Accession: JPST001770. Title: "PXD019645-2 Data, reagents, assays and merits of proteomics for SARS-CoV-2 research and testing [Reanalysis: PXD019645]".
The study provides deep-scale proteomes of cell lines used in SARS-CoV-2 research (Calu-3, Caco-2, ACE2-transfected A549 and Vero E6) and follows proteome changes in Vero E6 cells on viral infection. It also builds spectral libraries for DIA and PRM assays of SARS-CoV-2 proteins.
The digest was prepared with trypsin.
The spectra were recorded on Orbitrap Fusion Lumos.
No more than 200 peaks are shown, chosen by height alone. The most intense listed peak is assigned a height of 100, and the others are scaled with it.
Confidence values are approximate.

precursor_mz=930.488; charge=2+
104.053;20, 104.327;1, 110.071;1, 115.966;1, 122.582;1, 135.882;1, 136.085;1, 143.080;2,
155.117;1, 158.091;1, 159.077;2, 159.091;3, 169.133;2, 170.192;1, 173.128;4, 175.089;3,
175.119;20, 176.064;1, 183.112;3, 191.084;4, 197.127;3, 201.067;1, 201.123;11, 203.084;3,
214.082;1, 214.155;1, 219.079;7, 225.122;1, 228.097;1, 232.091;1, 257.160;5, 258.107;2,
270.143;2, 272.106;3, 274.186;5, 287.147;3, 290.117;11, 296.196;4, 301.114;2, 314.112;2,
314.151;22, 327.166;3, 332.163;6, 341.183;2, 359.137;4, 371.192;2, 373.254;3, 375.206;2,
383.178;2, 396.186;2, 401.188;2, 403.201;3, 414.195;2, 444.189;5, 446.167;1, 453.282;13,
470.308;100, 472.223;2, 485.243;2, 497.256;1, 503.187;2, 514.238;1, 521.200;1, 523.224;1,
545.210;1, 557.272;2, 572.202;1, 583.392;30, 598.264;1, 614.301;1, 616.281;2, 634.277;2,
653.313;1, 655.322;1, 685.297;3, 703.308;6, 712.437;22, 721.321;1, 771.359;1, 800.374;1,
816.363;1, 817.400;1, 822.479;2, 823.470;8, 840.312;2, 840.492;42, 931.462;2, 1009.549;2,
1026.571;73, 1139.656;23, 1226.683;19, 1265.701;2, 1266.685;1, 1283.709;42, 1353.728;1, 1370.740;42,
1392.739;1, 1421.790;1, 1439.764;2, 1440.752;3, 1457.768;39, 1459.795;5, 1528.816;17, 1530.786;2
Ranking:
1. LSMASSGSLWQEIPVVR, 99%
Mods: none; Elemental formula: C82H134N22O25S; Bond coverage: 15 of 16; Measured neutral mass: 1858.961 Da; Residues whose order the peaks leave open: L1-S2
What each peak is: 175.119: y1 | 274.186: y2 | 373.254: y3 | 470.308: y4 | 583.392: y5 | 712.437: y6 | 840.492: y7 | 1026.571: y8 | 1139.656: y9 | 1226.683: y10 | 1283.709: y11 | 1370.740: y12 | 1457.768: y13 | 1528.816: y14 | 201.123: b2 | 332.163: b3 | 403.201: b4 | 721.321: b8 | 158.091: y1-NH3 | 257.160: y2-NH3 | 453.282: y4-NH3 | 822.479: y7-H2O | 823.470: y7-NH3 | 1009.549: y8-NH3 | 1265.701: y11-H2O | 1266.685: y11-NH3 | 1439.764: y13-H2O | 1440.752: y13-NH3 | 183.112: b2-H2O | 314.151: b3-H2O | 472.223: b5-H2O | 616.281: b7-H2O | 703.308: b8-H2O | 173.128: a2 | 375.206: a4 | 159.077: AS internal | 169.133: PV-CO internal | 175.089: MA-CO internal | 191.084: SM-CO internal | 197.127: PV internal | 201.067: SM-H2O internal | 203.084: MA internal | 214.082: SSG-H2O internal | 219.079: SM internal | 232.091: SSG internal | 258.107: QE internal | 272.106: SMA-H2O internal | 290.117: SMA internal | 296.196: PVV internal | 371.192: QEI internal | 444.189: WQE internal | 557.272: LWQE internal | 104.053: imm. M | 159.091: imm. W